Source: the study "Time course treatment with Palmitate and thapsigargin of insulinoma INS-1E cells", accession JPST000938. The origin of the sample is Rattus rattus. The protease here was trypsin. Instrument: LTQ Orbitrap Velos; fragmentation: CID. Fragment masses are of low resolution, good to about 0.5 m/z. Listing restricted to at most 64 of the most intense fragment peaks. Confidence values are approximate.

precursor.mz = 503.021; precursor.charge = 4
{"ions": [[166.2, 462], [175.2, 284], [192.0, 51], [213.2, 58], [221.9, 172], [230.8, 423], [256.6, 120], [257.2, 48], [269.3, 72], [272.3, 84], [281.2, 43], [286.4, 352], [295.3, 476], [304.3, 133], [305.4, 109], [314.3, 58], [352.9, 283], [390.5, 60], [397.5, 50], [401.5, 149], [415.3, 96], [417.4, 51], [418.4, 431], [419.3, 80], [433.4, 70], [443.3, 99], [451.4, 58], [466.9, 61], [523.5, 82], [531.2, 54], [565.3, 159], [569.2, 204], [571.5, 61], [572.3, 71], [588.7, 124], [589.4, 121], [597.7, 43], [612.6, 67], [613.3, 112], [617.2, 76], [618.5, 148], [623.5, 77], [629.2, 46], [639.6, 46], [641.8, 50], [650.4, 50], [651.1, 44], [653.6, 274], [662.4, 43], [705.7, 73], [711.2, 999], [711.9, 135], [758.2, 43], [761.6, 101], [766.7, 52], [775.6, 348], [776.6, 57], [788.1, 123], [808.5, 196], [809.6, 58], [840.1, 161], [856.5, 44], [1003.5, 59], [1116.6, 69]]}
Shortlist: {"(itraq8)-LFQDRLVEDEERR": "99%"}
Mods: an iTRAQ 8-plex tag on the N-terminus | Elemental formula: C79[13C]7H141N26[15N]O28 | Theoretical neutral mass: 2008.0645 Da | Explained intensity: 61% | Precursor neutral mass: 2008.055 Da
Explained peaks:
* 166.2 = y2^2
* 175.2 = y1
* 230.8 = y3^2
* 295.3 = y4^2
* 352.9 = y5^2
* 401.5 = y9^3
* 417.4 = y6^2
* 418.4 = b1
* 419.3 = b1 13C
* 443.3 = y3-17
* 466.9 = y7^2
* 523.5 = y8^2
* 565.3 = b2
* 572.3 = y4-17
* 588.7 = b7^2
* 589.4 = y4
* 653.6 = b8^2
* 711.2 = b9^2
* 775.6 = b10^2
* 808.5 = b4
* 809.6 = b4 13C
* 840.1 = b11^2